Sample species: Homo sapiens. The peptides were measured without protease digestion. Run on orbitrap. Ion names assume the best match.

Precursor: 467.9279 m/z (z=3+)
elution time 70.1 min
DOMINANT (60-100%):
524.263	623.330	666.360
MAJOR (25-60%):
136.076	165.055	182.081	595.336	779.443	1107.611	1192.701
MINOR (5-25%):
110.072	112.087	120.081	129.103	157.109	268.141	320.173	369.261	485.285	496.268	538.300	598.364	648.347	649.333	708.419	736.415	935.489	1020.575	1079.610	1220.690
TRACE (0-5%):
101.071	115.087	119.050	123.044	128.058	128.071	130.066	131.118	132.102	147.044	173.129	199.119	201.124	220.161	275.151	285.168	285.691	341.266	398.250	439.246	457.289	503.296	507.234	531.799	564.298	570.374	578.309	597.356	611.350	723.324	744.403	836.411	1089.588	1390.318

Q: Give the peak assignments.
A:
y1+ +Y: 182.081
y4+ +RSL: 538.300
y5+ +Q: 666.360
y6+ +L: 779.443
b2+ +RY: 320.173
b4+ +FG: 524.263
b5+ +V: 623.330
b6+ +L: 736.415
b8+ +QR: 1020.575
b9+ +S: 1107.611
b10+ +L: 1220.690
y5-H2O+: 648.347
y5-NH3+: 649.333
b4-NH3+: 507.234
b9-H2O+: 1089.588
a3+: 439.246
a4+: 496.268
a5+: 595.336
a6+: 708.419
a9+: 1079.610
a10+: 1192.701
internal-SL-CO: 173.129
internal-SL: 201.124
internal-QR: 285.168
internal-LQR: 398.250
internal-LQRS: 485.285
immonium Q: 101.071
immonium R-NH3: 112.087
immonium F: 120.081
immonium Y: 136.076

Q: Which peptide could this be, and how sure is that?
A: RYFGVLQRSLY
How sure: firm
Could also be: -

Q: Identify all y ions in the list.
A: y1, y4, y5 and y6.

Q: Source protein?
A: Nurim (NRM, Q8IXM6), residues 91 to 101.